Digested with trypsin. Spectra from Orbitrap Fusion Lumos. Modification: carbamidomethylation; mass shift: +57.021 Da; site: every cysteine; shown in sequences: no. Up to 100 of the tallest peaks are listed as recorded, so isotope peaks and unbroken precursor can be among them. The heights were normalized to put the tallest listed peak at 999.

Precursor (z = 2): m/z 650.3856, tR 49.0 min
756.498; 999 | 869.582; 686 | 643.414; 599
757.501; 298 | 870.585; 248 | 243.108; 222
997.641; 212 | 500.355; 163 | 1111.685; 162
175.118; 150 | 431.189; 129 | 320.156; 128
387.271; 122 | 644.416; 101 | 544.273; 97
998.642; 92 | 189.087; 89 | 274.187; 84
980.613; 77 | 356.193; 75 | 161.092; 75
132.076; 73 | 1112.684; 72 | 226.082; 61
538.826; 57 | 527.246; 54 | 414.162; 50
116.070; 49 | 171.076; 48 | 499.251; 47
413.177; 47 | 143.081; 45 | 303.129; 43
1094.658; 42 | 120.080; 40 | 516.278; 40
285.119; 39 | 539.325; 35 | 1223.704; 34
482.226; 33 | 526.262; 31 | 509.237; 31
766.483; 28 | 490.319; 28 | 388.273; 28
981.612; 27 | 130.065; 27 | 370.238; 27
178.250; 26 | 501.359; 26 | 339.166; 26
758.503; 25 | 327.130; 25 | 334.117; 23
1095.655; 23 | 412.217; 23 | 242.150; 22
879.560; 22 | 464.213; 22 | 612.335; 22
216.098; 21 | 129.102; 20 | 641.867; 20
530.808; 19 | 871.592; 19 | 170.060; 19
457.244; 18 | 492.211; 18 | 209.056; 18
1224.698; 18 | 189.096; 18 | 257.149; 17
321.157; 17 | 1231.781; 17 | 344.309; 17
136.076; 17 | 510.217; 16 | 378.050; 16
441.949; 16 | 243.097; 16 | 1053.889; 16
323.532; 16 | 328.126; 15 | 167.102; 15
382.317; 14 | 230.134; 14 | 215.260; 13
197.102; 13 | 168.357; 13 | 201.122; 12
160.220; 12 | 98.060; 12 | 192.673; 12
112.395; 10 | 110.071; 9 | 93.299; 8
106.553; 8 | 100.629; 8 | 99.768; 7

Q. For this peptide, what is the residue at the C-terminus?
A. It is arginine (R).

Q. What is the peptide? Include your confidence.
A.
#1 STNQLIE(+14.02)LLVR	90%

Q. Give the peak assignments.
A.
756.498: y6+
869.582: y7+
643.414: y5+
757.501: y6+ M+1
870.585: y7+ M+1
243.108: internal NQ
997.641: y8+
500.355: y4+
1111.685: y9+
175.118: y1+
431.189: b4+
387.271: y3+
644.416: y5+ M+1
544.273: b5+
998.642: y8+ M+1
189.087: b2+
274.187: y2+
980.613: y8-NH3+
356.193: internal NQL
161.092: a2+
1112.684: y9+ M+1
527.246: b5-NH3+
414.162: b4-NH3+
171.076: b2-H2O+
413.177: b4-H2O+
303.129: b3+
1094.658: y9-NH3+
516.278: a5+
285.119: b3-H2O+
526.262: b5-H2O+
490.319: y8-H2O++
388.273: y3+ M+1
981.612: y8-NH3+ M+1
501.359: y4+ M+1
758.503: y6+ M+2
1095.655: y9-NH3+ M+1
242.150: internal QL
216.098: internal TN
641.867: p-NH3++
871.592: y7+ M+2
457.244: internal TNQL
257.149: internal IE(+14.02)

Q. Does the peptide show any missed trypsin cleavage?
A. No site was missed.

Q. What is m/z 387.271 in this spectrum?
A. Assignment for m/z 387.271: y3+, i.e. the last 3 residues (LVR), charge 1+.

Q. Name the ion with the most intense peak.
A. m/z: 756.498 | Ion: y6+ | Description: the last 6 residues (IELLVR), charge 1+